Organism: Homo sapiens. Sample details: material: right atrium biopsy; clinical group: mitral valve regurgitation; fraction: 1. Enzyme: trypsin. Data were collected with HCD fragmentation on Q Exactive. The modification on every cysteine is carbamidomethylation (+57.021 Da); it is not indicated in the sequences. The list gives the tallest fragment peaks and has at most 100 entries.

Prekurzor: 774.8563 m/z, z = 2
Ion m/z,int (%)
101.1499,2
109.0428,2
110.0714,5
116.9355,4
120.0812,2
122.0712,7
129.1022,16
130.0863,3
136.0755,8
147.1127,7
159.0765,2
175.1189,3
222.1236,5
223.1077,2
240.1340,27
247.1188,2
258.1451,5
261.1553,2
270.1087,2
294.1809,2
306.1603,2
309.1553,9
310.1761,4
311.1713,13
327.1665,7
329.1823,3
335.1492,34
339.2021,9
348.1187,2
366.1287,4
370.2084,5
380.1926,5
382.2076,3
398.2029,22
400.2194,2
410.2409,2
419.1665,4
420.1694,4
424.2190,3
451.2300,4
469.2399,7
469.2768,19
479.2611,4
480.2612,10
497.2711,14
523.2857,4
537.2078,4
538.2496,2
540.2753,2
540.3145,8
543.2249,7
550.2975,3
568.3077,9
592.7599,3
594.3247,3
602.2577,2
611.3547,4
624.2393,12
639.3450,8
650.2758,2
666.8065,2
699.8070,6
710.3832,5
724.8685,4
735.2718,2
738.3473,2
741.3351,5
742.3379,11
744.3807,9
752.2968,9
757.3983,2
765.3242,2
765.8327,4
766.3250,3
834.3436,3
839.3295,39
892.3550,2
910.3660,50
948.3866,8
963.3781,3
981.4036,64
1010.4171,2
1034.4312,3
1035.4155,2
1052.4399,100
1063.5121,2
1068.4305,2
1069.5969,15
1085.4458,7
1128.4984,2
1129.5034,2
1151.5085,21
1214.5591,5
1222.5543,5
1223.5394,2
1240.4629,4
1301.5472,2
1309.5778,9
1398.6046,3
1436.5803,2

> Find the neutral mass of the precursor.
Neutral mass: 1547.698 Da; formula: (m/z − 1.00728) × 2.

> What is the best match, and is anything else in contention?
[-17.0265]-QKSAVAAASQSSDCR (confidence 0.99)

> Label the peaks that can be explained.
{"175.1189": "y1", "335.1492": "y2", "537.2078": "y4", "624.2393": "y5", "752.2968": "y6", "839.3295": "y7", "420.1694": "y7^2", "910.3660": "y8", "981.4036": "y9", "1052.4399": "y10", "1151.5085": "y11", "1222.5543": "y12", "1309.5778": "y13", "240.1340": "b2", "327.1665": "b3", "398.2029": "b4", "497.2711": "b5", "568.3077": "b6", "639.3450": "b7", "710.3832": "b8", "1214.5591": "b13", "735.2718": "y6-NH3", "892.3550": "y8-H2O", "1034.4312": "y10-H2O", "1035.4155": "y10-NH3", "222.1236": "b2-H2O", "223.1077": "b2-NH3", "309.1553": "b3-H2O", "380.1926": "b4-H2O", "479.2611": "b5-H2O", "550.2975": "b6-H2O", "311.1713": "b7-H2O^2", "370.2084": "a4", "469.2768": "a5", "540.3145": "a6", "611.3547": "a7", "159.0765": "internal-SA", "258.1451": "internal-SAV", "329.1823": "internal-SAVA"}

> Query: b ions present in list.
b2, b3, b4, b5, b6, b7, b8 and b13.

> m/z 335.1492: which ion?
m/z 335.1492 is labelled y2, which refers to the last 2 residues (CR), charge 1+.

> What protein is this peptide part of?
Isoform 10 of Sorbin and SH3 domain-containing protein 2 (SORBS2, O94875-10), residues 149 to 163.

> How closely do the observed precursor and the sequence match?
With a calculated m/z of 774.8572, the error comes to -1.1 ppm.